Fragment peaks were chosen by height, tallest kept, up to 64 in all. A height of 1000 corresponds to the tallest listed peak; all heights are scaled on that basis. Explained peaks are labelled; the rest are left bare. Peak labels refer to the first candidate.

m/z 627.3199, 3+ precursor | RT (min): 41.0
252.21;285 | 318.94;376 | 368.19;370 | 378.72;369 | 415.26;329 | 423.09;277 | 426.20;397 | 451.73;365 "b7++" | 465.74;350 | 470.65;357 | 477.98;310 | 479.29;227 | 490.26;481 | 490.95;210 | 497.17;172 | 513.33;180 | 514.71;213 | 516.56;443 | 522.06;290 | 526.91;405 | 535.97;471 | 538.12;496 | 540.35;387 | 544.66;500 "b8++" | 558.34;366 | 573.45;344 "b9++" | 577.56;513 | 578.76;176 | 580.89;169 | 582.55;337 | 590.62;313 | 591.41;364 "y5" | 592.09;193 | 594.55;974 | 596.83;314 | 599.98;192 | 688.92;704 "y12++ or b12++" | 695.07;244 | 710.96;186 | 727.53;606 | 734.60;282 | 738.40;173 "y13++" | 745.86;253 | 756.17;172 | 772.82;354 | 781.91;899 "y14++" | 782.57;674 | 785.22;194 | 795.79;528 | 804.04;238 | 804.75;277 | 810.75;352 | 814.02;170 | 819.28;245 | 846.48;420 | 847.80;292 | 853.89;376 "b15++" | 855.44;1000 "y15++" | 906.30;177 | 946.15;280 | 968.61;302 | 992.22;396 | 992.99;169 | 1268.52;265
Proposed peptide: (cam)-IM(ox)SVIREWGSGSDTLR
Confidence in the match: fairly high, 85%
Close rivals: nothing close
Modifications: carbamidomethylation on the N-terminus and oxidation on M2 | Chemical formula: C79H130N24O27S | Theoretical neutral mass: 1878.9258 Da | Precursor mass error: +6.4 ppm | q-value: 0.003 | From protein: Sarcoplasmic/endoplasmic reticulum calcium ATPase 2 (Atp2a2, O55143) | Species: Mus musculus | Precursor neutral mass: 1878.938 Da | Order not fixed by the main ion series: V4-E7, S10-G11, S12-L15

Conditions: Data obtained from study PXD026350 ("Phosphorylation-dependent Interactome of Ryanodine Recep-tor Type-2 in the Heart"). Species of origin: Mus musculus. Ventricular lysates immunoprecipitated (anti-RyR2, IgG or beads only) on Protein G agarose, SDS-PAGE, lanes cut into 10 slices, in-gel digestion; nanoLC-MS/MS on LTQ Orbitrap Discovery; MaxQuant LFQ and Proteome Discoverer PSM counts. Sample conditions: material: heart ventricle lysate. Protease: trypsin. Run on LTQ Orbitrap Discovery, fragmented with CID. Fragment masses are of low resolution, good to about 0.5 m/z.